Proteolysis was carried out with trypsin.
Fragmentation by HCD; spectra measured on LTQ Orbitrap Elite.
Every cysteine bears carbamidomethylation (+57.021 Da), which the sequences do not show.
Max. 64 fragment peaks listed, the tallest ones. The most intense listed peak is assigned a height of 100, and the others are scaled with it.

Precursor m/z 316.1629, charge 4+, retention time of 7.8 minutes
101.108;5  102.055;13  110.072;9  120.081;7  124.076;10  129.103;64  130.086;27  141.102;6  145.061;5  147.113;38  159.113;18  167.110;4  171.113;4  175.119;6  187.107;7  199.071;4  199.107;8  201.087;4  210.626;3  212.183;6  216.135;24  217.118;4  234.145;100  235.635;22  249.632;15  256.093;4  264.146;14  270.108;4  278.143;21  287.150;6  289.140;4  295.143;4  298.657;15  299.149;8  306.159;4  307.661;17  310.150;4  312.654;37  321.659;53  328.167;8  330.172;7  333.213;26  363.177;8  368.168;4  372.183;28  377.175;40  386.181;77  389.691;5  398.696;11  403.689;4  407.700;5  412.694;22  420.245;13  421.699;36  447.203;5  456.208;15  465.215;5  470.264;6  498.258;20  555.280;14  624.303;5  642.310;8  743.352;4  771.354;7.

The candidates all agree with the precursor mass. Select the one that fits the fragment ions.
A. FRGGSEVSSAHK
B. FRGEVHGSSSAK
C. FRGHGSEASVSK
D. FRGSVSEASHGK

FRGHGSEASVSK, candidate C.

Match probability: 99%
Identified fragments: y2 (234.145) | b7(2+) (386.181) | y1-H2O (129.103) | b6(2+) (321.659) | b7-H2O(2+) (377.175) | y1 (147.113) | b6-H2O(2+) (312.654) | b8(2+) (421.699) | y1-NH3 (130.086) | y3 (333.213) | y2-H2O (216.135) | b8-H2O(2+) (412.694) | b5(2+) (278.143) | b4 (498.258) | int SV-CO (159.113) | b9-H2O(2+) (456.208) | b4(2+) (249.632) | b5 (555.280) | y4 (420.245) | immonium E (102.055) | immonium H (110.072) | b6 (642.310) | int SV (187.107) | immonium F (120.081) | b7 (771.354) | b2-NH3 (287.150) | a4 (470.264) | b6-H2O (624.303) | immonium K (101.108) | b9(2+) (465.215) | int GS (145.061) | y2-NH3 (217.118) | int EA (201.087) | y3(2+) (167.110) | y4(2+) (210.626)